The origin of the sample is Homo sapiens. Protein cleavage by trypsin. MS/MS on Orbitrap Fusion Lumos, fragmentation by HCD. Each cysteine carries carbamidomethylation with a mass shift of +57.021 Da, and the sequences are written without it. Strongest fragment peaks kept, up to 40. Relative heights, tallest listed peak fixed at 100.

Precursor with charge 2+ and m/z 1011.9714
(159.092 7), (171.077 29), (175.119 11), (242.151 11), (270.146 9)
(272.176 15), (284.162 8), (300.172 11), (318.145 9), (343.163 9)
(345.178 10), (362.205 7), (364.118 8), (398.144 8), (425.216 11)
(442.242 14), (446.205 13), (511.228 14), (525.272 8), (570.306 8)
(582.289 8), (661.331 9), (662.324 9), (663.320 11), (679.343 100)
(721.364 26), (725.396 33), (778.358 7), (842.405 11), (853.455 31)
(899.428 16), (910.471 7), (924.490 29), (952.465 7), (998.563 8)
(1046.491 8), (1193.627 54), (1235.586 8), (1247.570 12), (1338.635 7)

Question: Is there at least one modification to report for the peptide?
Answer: The answer is yes: oxidation on M5.

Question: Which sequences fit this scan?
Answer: LWTDM(+15.99)LSNFGYPGYQSK
Est. probability: 99%

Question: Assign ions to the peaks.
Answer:
W immonium: 159.092
a2: 272.176
b2: 300.172
int GYP: 318.145
y3-NH3: 345.178
y3: 362.205
int TDM(+15.99): 364.118
int PGYQ: 446.205
y4: 525.272
y5: 582.289
y6-H2O: 661.331
y6: 679.343
y7: 842.405
y8: 899.428
y9: 1046.491
y11: 1247.570

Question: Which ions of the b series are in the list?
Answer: b2.